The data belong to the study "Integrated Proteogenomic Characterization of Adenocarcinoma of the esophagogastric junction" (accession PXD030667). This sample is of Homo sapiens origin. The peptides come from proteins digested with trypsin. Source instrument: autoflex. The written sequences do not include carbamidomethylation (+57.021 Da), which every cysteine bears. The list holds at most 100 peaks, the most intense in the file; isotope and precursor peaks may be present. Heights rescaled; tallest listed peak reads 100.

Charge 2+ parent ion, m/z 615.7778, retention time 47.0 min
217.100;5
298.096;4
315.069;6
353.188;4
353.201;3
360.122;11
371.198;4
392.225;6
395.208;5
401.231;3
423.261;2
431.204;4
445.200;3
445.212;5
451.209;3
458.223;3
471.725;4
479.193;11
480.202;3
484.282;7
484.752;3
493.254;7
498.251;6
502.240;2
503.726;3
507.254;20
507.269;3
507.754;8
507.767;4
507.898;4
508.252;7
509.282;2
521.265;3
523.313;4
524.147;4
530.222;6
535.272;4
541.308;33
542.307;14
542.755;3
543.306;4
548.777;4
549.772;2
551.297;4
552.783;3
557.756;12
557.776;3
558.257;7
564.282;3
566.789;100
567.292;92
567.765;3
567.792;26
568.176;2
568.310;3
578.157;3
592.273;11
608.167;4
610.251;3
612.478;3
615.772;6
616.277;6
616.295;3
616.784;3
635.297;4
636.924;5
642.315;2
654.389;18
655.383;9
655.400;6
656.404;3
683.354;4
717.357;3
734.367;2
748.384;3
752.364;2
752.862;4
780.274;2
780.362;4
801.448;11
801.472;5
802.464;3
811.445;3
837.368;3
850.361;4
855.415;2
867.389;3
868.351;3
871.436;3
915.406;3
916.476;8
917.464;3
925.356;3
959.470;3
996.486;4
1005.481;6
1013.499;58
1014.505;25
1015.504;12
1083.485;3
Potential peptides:
  FS[+79.9663]DFLGLHSK | 0.99
Formula: C54H80N13O18P | Mass error: -5.8 ppm | Cleavages seen: 7 of 9 | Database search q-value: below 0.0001 | Protein: Sorting nexin-2 (SNX2, O60749) | Taxon: Homo sapiens | Residues the ladder does not order: H8-K10
Fragment assignments: {"371.198": "y3", "484.282": "y4", "541.308": "y5", "654.389": "y6", "801.472": "y7", "401.231": "y7^2", "916.476": "y8", "1083.485": "y9", "315.069": "b2", "353.188": "y3-H2O", "392.225": "y7-H2O^2", "493.254": "y9-H3PO4^2", "217.100": "b2-H3PO4", "479.193": "b4-H3PO4", "592.273": "b5-H3PO4", "566.789": "precursor-H3PO4^2", "542.307": "y5 isotope", "543.306": "y5 2nd isotope", "567.292": "precursor-H3PO4^2 isotope", "567.792": "precursor-H3PO4^2 2nd isotope"}